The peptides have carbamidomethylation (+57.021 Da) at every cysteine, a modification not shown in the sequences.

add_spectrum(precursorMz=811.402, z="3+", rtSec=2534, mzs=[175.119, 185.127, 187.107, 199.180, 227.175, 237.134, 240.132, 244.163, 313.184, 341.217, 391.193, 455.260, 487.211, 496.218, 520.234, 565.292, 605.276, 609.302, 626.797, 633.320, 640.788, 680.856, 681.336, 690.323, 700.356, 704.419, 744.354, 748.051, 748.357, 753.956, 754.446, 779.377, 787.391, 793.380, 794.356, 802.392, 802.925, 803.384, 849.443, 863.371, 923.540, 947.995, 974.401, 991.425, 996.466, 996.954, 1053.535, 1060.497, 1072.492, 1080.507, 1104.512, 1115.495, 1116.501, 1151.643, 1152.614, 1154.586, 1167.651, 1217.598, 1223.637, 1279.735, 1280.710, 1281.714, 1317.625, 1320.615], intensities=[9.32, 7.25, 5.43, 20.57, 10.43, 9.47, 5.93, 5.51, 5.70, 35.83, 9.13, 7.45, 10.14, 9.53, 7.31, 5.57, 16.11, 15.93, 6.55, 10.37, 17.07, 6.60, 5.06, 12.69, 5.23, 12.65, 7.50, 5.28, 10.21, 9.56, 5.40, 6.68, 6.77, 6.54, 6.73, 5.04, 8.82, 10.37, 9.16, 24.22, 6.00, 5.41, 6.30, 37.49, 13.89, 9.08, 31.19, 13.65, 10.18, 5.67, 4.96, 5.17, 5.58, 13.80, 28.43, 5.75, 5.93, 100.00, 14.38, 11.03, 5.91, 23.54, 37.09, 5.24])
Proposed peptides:
* LAQKDDGESQHAVGFGINGPYTK, 90%
Mods: none
Calculated monoisotopic mass: 2431.1768 Da
Matched intensity: 26%
Bonds covered: 9 of 22
Residues the ladder does not order: L1-A2, D5-Q10, G14-F15, G16-N18, G19-K23
Assignments:
1053.535 y10
1152.614 y11
640.788 b12^2
605.276 b11^2
1223.637 y12
996.466 y19^2
1060.497 y20^2
690.323 b13^2
1072.492 b10
487.211 internal QKDD
849.443 y8
185.127 b2
680.856 y13^2
313.184 b3
565.292 y5
681.336 b13-H2O^2
Likely also present: DVKKDLLQQVNPPK, charge 2, m/z 811.47; its peaks: y2 244.163, y3 341.217, y4 455.260, y10 1151.643, y11 1279.735, b11 1281.714

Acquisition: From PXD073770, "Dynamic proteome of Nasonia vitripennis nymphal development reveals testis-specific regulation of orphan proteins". The sample material stems from Nasonia vitripennis. Digestion was done with trypsin. Which instrument? Q Exactive HF.